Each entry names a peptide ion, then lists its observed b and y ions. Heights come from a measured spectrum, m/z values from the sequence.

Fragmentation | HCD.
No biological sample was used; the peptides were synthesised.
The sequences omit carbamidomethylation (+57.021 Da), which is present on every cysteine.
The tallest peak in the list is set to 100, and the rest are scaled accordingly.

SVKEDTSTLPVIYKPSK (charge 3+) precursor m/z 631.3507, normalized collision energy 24
147.113 <2> [y1]
187.108 <3> [b2]
234.145 <1> [y2]
315.203 <1> [b3]
331.198 <5> [y3]
368.224 <3> [y6++]
424.703 <4> [b8++]
444.245 <1> [b4]
459.293 <4> [y4]
466.284 <100> [y8++]
481.245 <4> [b9++]
522.826 <6> [y9++]
529.772 <6> [b10++]
559.272 <1> [b5]
573.350 <1> [y10++]
579.306 <2> [b11++]
622.356 <15> [y5]
635.848 <2> [b12++]
660.320 <2> [b6]
667.390 <1> [y12++]
724.903 <2> [y13++]
735.440 <20> [y6]
747.352 <3> [b7]
789.425 <7> [y14++]
834.508 <10> [y7]
848.400 <22> [b8]
853.472 <10> [y15++]
873.470 <1> [b16++]
931.561 <66> [y8]
961.484 <26> [b9]
1044.645 <1> [y9]
1157.605 <3> [b11]

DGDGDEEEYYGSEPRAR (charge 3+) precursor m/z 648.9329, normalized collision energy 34
173.056 <35> [b2]
175.119 <60> [y1]
288.083 <29> [b3]
386.707 <27> [y7++]
468.238 <45> [y8++]
499.310 <26> [y4]
549.770 <48> [y9++]
614.291 <47> [y10++]
678.813 <44> [y11++]
743.334 <100> [y12++]
800.847 <36> [y13++]
829.358 <81> [y14++]

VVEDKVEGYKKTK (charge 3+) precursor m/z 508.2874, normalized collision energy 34
147.113 <6> [y1]
199.144 <30> [b2]
248.160 <17> [y2]
252.679 <1> [y4++]
328.187 <1> [b3]
334.211 <1> [y5++]
362.721 <5> [y6++]
376.255 <9> [y3]
427.243 <1> [y7++]
443.214 <1> [b4]
476.777 <3> [y8++]
504.350 <6> [y4]
540.824 <20> [y9++]
571.309 <4> [b5]
598.338 <27> [y10++]
638.351 <1> [b11++]
662.859 <100> [y11++]
667.414 <2> [y5]
670.377 <1> [b6]
688.875 <1> [b12++]
712.393 <62> [y12++]
724.435 <14> [y6]
799.420 <1> [b7]
853.478 <18> [y7]
856.441 <1> [b8]
952.546 <11> [y8]
1080.641 <1> [y9]
1147.599 <1> [b10]
1195.668 <1> [y10]

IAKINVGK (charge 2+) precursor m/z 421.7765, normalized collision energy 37
147.113 <37> [y1]
185.128 <22> [b2]
204.134 <82> [y2]
303.203 <43> [y3]
313.223 <9> [b3]
329.716 <19> [y6++]
365.235 <18> [y7++]
417.246 <71> [y4]
426.307 <10> [b4]
530.330 <100> [y5]
658.425 <50> [y6]
729.462 <70> [y7]

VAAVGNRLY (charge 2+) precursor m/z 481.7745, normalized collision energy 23
171.113 <66> [b2]
182.081 <17> [y1]
242.150 <46> [b3]
295.165 <3> [y2]
334.696 <5> [b7++]
341.218 <18> [b4]
361.203 <4> [y6++]
391.238 <8> [b8++]
396.722 <19> [y7++]
398.240 <3> [b5]
432.240 <4> [y8++]
565.309 <9> [y4]
622.331 <100> [y5]
668.384 <4> [b7]
721.399 <45> [y6]
781.468 <10> [b8]
792.436 <95> [y7]
863.473 <25> [y8]

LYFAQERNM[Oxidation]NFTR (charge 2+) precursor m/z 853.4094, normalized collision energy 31
175.119 <99> [y1]
276.167 <26> [y2]
277.155 <100> [b2]
423.235 <12> [y3]
424.223 <33> [b3]
477.732 <69> [y7++]
495.260 <14> [b4]
537.278 <21> [y4]
715.336 <12> [y11++]
752.361 <13> [b6]
798.356 <14> [y6]
908.462 <23> [b7]
954.457 <11> [y7]
1022.505 <12> [b8]
1531.700 <13> [b12]

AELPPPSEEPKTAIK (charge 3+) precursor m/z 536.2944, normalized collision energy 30
147.113 <4> [y1]
201.087 <52> [b2]
260.197 <2> [y2]
314.171 <7> [b3]
329.218 <4> [y6++]
331.234 <1> [y3]
501.777 <2> [y9++]
550.303 <23> [y10++]
598.830 <89> [y11++]
647.356 <100> [y12++]
657.429 <4> [y6]
703.898 <6> [y13++]
786.472 <1> [y7]
915.515 <1> [y8]
1002.547 <2> [y9]
1099.599 <15> [y10]
1196.652 <9> [y11]

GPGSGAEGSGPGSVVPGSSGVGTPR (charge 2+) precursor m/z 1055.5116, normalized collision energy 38
155.081 <14> [b2]
175.119 <14> [y1]
212.103 <10> [b3]
272.172 <15> [y2]
299.135 <13> [b4]
430.241 <7> [y4]
817.416 <8> [y9]
914.469 <100> [y10]
1013.537 <17> [y11]
1199.638 <8> [y13]
1256.659 <5> [y14]
1353.712 <17> [y15]
1410.734 <17> [y16]
1497.766 <8> [y17]
1683.830 <6> [y19]

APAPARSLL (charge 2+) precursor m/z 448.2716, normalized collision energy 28
132.102 <5> [y1]
169.097 <45> [b2]
240.134 <15> [b3]
245.186 <1> [y2]
326.182 <1> [b7++]
328.708 <33> [y6++]
337.187 <1> [b4]
364.227 <4> [y7++]
382.724 <2> [b8++]
408.224 <1> [b5]
412.753 <36> [y8++]
488.319 <1> [y4]
559.356 <5> [y5]
564.325 <1> [b6]
651.357 <2> [b7]
656.409 <100> [y6]
727.446 <50> [y7]
764.441 <3> [b8]
824.499 <7> [y8]

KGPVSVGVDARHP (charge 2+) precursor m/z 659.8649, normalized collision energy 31
116.071 <30> [y1]
480.268 <97> [y4]
533.804 <19> [b11++]
567.307 <68> [y11++]
568.345 <21> [b6]
595.817 <45> [y12++]
602.333 <100> [b12++]
751.385 <84> [y7]
839.462 <54> [b9]
850.453 <23> [y8]
937.485 <73> [y9]
1190.628 <36> [y12]

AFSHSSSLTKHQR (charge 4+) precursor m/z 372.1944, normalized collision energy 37
175.119 <59> [y1]
220.622 <42> [y3++]
284.669 <7> [y4++]
303.178 <36> [y2]
440.236 <100> [y3]
478.767 <9> [y8++]
522.283 <13> [y9++]
568.331 <42> [y4]
669.379 <45> [y5]
782.463 <6> [y6]
869.495 <15> [y7]
956.527 <8> [y8]
1043.559 <11> [y9]

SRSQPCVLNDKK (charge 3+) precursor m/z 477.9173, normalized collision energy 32
138.108 <1> [y2++]
147.113 <6> [y1]
230.119 <4> [b4++]
252.642 <1> [y4++]
275.208 <26> [y2]
278.646 <20> [b5++]
309.184 <6> [y5++]
331.172 <5> [b3]
358.661 <14> [b6++]
358.719 <1> [y6++]
390.235 <7> [y3]
408.195 <6> [b7++]
438.734 <1> [y7++]
459.231 <100> [b4]
464.737 <1> [b8++]
487.260 <18> [y8++]
504.278 <26> [y4]
556.284 <4> [b5]
579.272 <1> [b10++]
617.362 <51> [y5]
716.314 <22> [b6]
716.430 <27> [y6]
815.383 <13> [b7]
876.461 <10> [y7]
928.467 <2> [b8]
973.514 <3> [y8]
1042.510 <1> [b9]
1157.537 <1> [b10]